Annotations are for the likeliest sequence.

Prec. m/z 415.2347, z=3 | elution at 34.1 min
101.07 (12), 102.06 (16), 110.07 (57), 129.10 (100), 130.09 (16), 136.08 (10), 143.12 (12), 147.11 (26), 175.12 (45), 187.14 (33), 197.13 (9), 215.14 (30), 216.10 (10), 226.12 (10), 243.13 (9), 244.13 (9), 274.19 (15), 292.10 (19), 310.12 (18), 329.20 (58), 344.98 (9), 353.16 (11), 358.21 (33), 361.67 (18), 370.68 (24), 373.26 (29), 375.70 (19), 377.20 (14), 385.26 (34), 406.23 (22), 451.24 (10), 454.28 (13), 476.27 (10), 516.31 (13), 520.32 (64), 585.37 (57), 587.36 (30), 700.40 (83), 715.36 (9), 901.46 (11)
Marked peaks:
129.10 y1-H2O
187.14 a2
215.14 b2
147.11 y1
375.70 b7-H2O++
102.06 Imm-E
130.09 y1-NH3
377.20 y3
101.07 Imm-Q
901.46 y8
451.24 y8++
476.27 y4
197.13 b2-H2O
715.36 y6-H2O
What it could be:
1. TLKPAEQVTEK	99%
Mods: none
Molecular formula: C54H94N14O19
Calculated monoisotopic mass: 1242.6820 Da
Precursor error: +0.2 ppm
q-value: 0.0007

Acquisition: Proteins were proteolysed with trypsin. The experiment used HCD for fragmentation.